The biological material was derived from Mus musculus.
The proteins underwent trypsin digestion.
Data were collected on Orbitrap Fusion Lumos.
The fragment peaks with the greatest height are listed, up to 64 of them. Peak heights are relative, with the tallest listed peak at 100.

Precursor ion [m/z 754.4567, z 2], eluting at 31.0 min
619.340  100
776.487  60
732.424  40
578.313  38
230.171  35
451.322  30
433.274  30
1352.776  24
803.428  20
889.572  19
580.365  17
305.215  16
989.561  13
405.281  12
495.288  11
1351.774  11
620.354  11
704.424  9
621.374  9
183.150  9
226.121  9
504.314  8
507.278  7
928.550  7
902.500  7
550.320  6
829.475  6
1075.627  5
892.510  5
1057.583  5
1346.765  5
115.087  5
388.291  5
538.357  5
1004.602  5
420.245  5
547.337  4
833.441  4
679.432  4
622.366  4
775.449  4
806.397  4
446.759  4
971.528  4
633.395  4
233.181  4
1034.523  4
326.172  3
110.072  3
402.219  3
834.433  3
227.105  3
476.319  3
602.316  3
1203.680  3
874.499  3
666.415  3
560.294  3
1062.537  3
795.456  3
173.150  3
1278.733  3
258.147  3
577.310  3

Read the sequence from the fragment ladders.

Precursor m/z = 754.4567, charge = 2+, neutral mass = 1506.899 Da.

y ions: C-terminus first, starting mass water plus a proton (19.018):
y1 451.322: +432.304 = K(+304.21)
y2 580.365: +129.043 = E
y3 679.432: +99.067 = V
y4 776.487: +97.055 = P
y5 889.572: +113.085 = L/I
y6 1004.602: +115.030 = D
y7 1075.627: +71.025 = A
From the final y ion to the whole peptide (MH+): 432.28 = Q with the terminal +304.21

From a start of one proton (1.007), the b ions read from the N-terminal end:
b1 433.274: +432.267 = Q with the terminal +304.21
b2 504.314: +71.040 = A
b3 619.340: +115.026 = D
b4 732.424: +113.084 = L/I
b5 829.475: +97.051 = P
b6 928.550: +99.075 = V
b7 1057.583: +129.033 = E
Between the last b ion and the whole peptide (MH+ - H2O): 432.31 = K(+304.21)

The peptide that matches is [TMTpro]-QADLPVEK[TMTpro], with a calculated mass of 1506.890 Da. These steps cannot tell L from I.

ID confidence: secure
Interpreted peaks: 305.215 (cleaved tag), 326.172 (int DLP), 405.281 (a1+), 433.274 (b1+), 451.322 (y1+), 476.319 (a2+), 504.314 (b2+), 580.365 (y2+), 602.316 (b3-NH3+), 619.340 (b3+), 679.432 (y3+), 732.424 (b4+), 776.487 (y4+), 829.475 (b5+), 889.572 (y5+), 928.550 (b6+), 1004.602 (y6+), 1057.583 (b7+), 1075.627 (y7+)
Likely co-fragmented peptide: [TMTpro]-DSAPQVC[Carbamidomethyl]PIPPEQSK[TMTpro], charge 3, m/z 754.41; its peaks: 507.278 (b2+), 538.357 (y2+), 578.313 (b3+), 666.415 (y3+), 795.456 (y4+), 803.428 (b5+), 892.510 (y5+), 902.500 (b6+), 989.561 (y6+)